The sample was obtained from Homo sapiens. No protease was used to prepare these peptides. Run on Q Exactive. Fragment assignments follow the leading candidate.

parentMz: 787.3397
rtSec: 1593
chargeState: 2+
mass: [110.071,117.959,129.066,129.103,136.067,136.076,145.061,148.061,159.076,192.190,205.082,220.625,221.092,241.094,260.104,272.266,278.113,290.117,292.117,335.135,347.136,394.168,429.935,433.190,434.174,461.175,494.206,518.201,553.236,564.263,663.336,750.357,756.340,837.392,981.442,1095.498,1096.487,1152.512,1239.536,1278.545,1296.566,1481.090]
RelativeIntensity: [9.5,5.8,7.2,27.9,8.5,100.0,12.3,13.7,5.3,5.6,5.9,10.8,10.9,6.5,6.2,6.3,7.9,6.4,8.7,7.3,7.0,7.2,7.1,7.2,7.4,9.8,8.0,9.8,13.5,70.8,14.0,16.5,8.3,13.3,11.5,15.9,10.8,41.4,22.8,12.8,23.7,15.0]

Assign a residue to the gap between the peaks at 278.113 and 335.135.
Subtraction gives 57.022, which matches the residue mass of glycine (G) (57.021).

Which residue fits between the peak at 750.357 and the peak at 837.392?
The observed gap, 87.035, agrees with the residue mass of serine (S), 87.032.

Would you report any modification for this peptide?
None.

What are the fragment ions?
148.061 y1 +E | 205.082 y2 +G | 292.117 y3 +S | 564.263 y6 +KGS | 663.336 y7 +V | 750.357 y8 +S | 837.392 y9 +S | 981.442 y11 +GS | 1095.498 y13 +GG | 1152.512 y14 +G | 1239.536 y15 +S | 1296.566 y16 +G | 278.113 b3 +GGY | 335.135 b4 +G | 1278.545 y16-H2O | 260.104 b3-H2O | 461.175 b6-H2O | 518.201 b7-H2O | 145.061 int(GS) | 221.092 int(GY) | 136.076 immonium Y

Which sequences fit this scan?
GGYGSGGGGSSSVKGSSGE (prob. 0.99)

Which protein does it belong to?
Keratin, type II cytoskeletal 2 epidermal (KRT2, P35908), residues 610 to 628.